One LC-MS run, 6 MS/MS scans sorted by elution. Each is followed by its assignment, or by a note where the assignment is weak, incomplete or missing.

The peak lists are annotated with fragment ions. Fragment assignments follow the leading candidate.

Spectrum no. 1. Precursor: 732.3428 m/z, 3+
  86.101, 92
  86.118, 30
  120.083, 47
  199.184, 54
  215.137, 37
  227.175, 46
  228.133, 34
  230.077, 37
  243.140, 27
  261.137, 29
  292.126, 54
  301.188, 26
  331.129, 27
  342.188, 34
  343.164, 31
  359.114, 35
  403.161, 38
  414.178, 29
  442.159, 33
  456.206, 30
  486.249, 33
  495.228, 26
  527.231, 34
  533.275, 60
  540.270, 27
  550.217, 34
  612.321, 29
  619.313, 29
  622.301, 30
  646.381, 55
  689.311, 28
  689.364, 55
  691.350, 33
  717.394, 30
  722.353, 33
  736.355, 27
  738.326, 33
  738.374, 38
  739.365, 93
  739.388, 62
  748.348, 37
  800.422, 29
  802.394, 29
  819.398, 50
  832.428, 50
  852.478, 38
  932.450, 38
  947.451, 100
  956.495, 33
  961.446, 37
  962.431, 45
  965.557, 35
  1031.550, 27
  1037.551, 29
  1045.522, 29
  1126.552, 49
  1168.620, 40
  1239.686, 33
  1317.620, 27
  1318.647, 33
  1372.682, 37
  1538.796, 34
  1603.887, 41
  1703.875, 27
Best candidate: not identified
Precursor neutral mass: 2194.007 Da

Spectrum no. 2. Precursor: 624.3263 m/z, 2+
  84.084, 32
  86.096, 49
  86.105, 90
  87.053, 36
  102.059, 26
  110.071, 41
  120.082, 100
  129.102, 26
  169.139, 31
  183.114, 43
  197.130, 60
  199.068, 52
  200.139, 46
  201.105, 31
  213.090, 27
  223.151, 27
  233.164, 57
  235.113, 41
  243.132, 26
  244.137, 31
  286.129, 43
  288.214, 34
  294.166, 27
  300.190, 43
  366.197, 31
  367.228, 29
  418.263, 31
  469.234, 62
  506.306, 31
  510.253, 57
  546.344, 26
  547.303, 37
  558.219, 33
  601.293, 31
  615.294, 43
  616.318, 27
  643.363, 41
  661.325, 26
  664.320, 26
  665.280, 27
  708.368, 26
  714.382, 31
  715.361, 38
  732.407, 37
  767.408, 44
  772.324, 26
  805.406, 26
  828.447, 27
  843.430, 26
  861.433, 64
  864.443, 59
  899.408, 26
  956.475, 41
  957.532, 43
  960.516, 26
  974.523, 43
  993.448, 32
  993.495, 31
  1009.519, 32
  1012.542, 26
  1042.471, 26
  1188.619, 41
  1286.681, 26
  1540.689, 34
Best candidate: unassigned
Precursor neutral mass: 1246.638 Da

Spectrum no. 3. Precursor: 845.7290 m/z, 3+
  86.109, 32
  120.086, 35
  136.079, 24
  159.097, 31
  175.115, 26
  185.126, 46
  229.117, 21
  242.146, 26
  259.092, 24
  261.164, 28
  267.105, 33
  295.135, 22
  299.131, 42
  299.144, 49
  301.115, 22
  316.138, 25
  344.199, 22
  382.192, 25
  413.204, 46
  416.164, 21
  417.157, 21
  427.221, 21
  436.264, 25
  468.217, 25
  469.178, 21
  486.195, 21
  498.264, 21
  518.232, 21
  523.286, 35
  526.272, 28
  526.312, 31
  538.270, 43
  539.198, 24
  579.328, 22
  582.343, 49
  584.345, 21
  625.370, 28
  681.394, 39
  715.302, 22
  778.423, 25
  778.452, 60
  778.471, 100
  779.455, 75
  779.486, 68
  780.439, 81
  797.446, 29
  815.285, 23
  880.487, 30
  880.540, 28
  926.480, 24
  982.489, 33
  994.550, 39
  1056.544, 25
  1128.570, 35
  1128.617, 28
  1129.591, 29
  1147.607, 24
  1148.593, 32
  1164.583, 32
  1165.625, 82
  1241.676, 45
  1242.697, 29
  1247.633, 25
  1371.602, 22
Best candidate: none found
Precursor neutral mass: 2534.165 Da

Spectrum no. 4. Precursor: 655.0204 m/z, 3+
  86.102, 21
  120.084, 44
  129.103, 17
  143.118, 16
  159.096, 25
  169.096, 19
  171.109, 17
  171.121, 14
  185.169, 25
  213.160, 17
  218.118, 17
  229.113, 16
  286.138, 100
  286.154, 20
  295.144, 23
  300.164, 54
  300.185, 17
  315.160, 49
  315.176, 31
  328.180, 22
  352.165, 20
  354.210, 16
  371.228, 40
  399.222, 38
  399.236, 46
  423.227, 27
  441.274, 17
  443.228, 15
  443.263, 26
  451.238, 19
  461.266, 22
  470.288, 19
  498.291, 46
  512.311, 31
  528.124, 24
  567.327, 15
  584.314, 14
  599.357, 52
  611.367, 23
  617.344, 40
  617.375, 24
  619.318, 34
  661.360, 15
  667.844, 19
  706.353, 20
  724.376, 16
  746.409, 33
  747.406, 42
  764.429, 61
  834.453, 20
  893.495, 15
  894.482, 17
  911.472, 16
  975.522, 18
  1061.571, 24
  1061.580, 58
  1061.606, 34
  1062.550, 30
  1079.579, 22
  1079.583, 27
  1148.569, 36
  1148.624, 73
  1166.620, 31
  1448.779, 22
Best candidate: no peptide assigned
Precursor neutral mass: 1962.039 Da

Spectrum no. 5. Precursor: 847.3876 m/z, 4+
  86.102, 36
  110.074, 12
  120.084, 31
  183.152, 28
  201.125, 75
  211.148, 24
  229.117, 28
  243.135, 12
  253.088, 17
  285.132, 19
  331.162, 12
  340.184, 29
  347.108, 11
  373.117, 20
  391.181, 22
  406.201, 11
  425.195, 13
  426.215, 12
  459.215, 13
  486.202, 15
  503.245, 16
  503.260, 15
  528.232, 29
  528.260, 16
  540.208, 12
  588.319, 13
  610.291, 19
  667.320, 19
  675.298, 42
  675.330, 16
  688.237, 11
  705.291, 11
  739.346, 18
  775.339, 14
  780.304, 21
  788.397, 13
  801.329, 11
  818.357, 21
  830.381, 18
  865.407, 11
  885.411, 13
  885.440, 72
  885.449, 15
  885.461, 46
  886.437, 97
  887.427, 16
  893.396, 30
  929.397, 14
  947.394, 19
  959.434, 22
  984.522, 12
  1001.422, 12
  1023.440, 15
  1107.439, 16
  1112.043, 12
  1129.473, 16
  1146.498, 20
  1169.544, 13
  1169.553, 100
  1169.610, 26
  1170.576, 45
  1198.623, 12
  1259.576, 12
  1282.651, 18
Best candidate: none found
Precursor neutral mass: 3385.521 Da

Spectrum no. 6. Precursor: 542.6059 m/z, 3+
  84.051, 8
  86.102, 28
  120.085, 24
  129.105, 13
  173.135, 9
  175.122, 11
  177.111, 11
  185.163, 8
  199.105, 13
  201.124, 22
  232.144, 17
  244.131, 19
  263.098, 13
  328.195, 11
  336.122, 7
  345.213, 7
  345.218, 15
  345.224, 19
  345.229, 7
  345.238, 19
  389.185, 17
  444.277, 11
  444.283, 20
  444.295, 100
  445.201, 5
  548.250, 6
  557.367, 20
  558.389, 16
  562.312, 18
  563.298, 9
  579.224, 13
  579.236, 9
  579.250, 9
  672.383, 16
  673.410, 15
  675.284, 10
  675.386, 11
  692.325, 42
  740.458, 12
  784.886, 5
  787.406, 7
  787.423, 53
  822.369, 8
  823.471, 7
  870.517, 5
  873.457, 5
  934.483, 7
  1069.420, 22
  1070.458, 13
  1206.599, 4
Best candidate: unknown
Precursor neutral mass: 1624.796 Da

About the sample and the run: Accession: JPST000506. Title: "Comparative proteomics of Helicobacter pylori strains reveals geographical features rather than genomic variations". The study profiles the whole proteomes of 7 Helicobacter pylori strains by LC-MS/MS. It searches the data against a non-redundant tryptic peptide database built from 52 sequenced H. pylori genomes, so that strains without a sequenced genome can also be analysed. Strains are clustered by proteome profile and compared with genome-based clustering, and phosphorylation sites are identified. Recorded for this sample: organism: Helicobacter pylori. Cleavage enzyme: trypsin.